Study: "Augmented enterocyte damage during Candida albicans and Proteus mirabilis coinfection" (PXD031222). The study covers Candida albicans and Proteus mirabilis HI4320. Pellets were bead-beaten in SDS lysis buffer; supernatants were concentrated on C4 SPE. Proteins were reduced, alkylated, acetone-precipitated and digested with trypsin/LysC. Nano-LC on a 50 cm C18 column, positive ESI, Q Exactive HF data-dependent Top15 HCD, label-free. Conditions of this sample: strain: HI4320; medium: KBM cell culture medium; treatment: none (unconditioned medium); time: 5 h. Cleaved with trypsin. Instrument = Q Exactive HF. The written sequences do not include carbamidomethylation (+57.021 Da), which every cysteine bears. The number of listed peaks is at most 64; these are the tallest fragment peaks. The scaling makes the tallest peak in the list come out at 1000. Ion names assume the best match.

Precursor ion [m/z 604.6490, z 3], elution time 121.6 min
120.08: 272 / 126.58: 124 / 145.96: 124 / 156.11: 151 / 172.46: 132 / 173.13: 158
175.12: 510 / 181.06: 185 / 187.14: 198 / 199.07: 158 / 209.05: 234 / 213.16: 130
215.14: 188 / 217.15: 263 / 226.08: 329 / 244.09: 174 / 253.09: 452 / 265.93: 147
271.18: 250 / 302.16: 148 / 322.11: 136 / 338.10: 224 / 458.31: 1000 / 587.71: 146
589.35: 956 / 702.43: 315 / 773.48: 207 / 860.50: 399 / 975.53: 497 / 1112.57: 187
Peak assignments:
- y1, 175.12
- y4, 458.31
- y5, 589.35
- y6, 702.43
- y8, 860.50
- y9, 975.53
- b2, 244.09
- y2-NH3, 271.18
- b2-H2O, 226.08
- int. LT-CO, 187.14
- int. LT, 215.14
- int. HD, 253.09
- int. IMG, 302.16
Assignment: ENELTIHDSAIMGIIR (confidence 0.99)
Precursor mass error: +0.2 ppm
Cleavages seen: 7 of 15
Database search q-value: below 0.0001
From protein: Lon protease (lon, B4EU55)
Residues: 518-533